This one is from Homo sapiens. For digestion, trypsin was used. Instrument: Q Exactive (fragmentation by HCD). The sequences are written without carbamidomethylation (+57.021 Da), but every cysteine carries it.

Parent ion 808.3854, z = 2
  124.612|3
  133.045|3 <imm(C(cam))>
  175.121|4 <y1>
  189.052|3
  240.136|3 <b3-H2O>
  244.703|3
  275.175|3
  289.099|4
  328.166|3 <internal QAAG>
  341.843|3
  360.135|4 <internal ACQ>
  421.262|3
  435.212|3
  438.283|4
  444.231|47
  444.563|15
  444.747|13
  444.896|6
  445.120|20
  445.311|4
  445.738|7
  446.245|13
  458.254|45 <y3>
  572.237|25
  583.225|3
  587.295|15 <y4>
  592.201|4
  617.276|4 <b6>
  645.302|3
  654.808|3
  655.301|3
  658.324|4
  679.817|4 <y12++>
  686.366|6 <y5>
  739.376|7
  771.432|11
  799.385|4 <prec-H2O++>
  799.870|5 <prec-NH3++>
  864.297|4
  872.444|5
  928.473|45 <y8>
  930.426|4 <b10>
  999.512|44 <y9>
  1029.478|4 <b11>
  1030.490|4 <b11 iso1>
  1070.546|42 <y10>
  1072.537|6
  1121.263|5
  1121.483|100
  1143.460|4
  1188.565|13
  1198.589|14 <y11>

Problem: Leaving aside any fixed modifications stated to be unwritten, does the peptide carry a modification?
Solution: No, none.

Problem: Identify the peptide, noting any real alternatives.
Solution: VSACQAAGGQVEPWR (0.99)

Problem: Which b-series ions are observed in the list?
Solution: b6, b10 and b11.